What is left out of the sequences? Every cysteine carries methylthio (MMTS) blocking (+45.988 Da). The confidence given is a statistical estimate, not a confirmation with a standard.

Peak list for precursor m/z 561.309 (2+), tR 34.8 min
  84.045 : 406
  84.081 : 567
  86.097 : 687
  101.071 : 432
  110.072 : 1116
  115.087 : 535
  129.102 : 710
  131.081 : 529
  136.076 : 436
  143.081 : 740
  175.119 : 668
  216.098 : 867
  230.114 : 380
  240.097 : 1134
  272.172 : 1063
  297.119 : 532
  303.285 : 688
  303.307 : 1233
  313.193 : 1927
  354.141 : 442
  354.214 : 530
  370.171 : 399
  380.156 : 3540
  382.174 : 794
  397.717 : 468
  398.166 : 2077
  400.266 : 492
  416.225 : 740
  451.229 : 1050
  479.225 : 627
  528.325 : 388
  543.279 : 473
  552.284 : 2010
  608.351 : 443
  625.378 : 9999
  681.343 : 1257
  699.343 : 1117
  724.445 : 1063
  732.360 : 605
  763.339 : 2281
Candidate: (pyro)-QQGTVPQKPR 99%
PTMs: cyclisation to pyroglutamate on the N-terminus; Formula: C48H80N16O15; Calculated monoisotopic mass: 1120.5989 Da; Intensity explained: 58%; Cleavages seen: 8 of 9; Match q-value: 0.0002; Source protein: Polymerase delta-interacting protein 3 (Poldip3, Q8BG81); Organism: Mus musculus; Order not shown by the fragments: Q1-Q2
Marked peaks:
175.119  y1
272.172  y2
400.266  y3
528.325  y4
625.378  y5
313.193  y5^2
724.445  y6
240.097  b2
297.119  b3
398.166  b4
608.351  y5-NH3
354.214  y6-NH3^2
380.156  b4-H2O
479.225  b5-H2O
84.045  a1
370.171  a4
84.081  Imm-K-NH3
101.071  Imm-Q

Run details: This one is from Mus musculus. Sample details: strain: TSGFP trophoblast stem cell line; material: trophoblast stem cells; genotype: Tbl1x-3xFlag overexpression; treatment: PD0325901; dose: 3 µM; extract: anti-FLAG co-immunoprecipitation of nuclear extract, on-bead digest; method: Q Exactive HF. Proteins were digested with trypsin. Ion dissociation was performed by HCD.